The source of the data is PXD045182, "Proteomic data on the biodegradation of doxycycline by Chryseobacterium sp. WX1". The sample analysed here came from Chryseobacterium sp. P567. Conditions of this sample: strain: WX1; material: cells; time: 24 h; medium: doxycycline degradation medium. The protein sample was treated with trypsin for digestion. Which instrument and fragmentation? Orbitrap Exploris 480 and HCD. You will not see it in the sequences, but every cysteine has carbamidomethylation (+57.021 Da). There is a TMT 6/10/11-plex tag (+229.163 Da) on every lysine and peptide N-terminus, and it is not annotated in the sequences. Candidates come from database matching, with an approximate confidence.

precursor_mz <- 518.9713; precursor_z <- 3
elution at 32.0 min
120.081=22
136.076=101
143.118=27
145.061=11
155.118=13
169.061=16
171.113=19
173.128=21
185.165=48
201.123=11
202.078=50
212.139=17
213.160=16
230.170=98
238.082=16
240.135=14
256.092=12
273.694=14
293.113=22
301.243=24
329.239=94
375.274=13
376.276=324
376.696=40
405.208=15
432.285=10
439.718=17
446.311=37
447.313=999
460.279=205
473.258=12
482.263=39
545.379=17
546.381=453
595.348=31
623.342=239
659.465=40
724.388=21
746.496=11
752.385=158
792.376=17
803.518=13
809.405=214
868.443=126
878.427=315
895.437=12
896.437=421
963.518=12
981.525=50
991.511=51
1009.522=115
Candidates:
1. VMYEGSLVAK (prob. 99%)
Mods: only the fixed ones; Molecular formula: C65[13C]8H121N13[15N]2O19S; Error: +1.8 ppm; Matched intensity: 92%; Backbone bonds with an ion: 9 of 9; Observed mass: 1553.892 Da; Order not fixed by the main ion series: none
Matched peaks: immonium Y = 136.076 | int. VA-CO = 143.118 | int. GS = 145.061 | int. VA = 171.113 | int. SL-CO = 173.128 | int. LV-CO = 185.165 | int. SL = 201.123 | int. LV = 213.160 | intact tag = 230.170 | y_3^2+ = 273.694 | int. YE = 293.113 | a_1 = 301.243 | b_1 = 329.239 | y_1 = 376.276 | a_2 = 432.285 | y_2 = 447.313 | b_2 = 460.279 | y_3 = 546.381 | a_3 = 595.348 | b_3 = 623.342 | y_4 = 659.465 | a_4 = 724.388 | y_5 = 746.496 | b_4 = 752.385 | y_6 = 803.518 | b_5 = 809.405 | a_6 = 868.443 | b_6-H2O = 878.427 | b_6 = 896.437 | a_7 = 981.525 | b_7-H2O = 991.511 | b_7 = 1009.522